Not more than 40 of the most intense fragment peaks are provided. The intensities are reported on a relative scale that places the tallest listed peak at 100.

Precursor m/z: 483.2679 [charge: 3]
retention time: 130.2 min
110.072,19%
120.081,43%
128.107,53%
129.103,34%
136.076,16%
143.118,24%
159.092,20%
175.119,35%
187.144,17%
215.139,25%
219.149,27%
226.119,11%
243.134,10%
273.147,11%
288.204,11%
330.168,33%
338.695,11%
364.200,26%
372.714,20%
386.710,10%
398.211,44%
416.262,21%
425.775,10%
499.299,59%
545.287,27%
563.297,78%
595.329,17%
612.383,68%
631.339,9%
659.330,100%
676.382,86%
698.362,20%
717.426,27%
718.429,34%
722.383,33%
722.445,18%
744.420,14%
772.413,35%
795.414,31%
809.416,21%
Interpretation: M[+15.9949]RLQNILM[+15.9949]QLR (prob. 99%)
Modifications: oxidation on M1 and oxidation on M8 | Monoisotopic mass: 1446.7799 Da | Error: +1.3 ppm | Share of listed intensity explained: 52% | Bond coverage: 7 of 10 | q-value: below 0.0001
Assigned peaks:
175.119 y1 +R
288.204 y2 +L
416.262 y3 +Q
563.297 y4 +M[+15.9949]
676.382 y5 +L
338.695 y5^2+
545.287 b4
273.147 b4^2+
659.330 b5 +N
330.168 b5^2+
772.413 b6 +I
386.710 b6^2+
499.299 y4-64
612.383 y5-64
595.329 b5-64
631.339 a5
744.420 a6

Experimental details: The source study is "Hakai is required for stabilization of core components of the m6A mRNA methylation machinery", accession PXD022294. The material is from Drosophila melanogaster. Experimental condition: strain: S2R+; material: cells; genotype: control knockdown (lacZ dsRNA). The enzyme used for digestion was trypsin. Spectra were acquired by HCD fragmentation; the instrument was Q Exactive Plus.